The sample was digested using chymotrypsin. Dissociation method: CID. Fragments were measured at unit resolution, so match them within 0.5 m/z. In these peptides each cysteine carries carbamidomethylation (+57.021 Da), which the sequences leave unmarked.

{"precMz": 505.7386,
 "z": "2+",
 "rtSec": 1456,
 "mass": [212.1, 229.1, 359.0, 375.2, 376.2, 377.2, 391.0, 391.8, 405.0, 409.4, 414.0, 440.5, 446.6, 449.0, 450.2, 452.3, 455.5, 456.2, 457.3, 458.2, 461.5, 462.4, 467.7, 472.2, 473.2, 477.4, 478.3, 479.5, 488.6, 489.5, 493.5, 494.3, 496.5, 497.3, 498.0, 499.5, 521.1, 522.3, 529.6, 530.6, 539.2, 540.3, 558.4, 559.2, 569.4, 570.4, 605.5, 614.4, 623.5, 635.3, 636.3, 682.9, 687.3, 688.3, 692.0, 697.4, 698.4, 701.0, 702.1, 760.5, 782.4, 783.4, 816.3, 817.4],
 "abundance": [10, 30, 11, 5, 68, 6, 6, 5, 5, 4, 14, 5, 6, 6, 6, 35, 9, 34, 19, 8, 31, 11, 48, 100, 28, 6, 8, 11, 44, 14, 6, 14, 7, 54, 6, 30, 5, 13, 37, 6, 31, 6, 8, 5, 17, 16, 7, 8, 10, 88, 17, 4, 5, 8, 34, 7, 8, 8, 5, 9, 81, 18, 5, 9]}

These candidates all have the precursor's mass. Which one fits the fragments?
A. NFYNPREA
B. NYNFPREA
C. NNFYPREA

Option C.

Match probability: 99%
Marked peaks:
- y3, 375.2
- y4, 472.2
- y5, 635.3
- y6, 782.4
- b2, 229.1
- b3, 376.2
- b4, 539.2
- b5, 636.3
- b2-NH3, 212.1
- b4-NH3, 522.3
- b3 13C, 377.2
- y4 13C, 473.2
- b4 13C, 540.3
- y6 13C, 783.4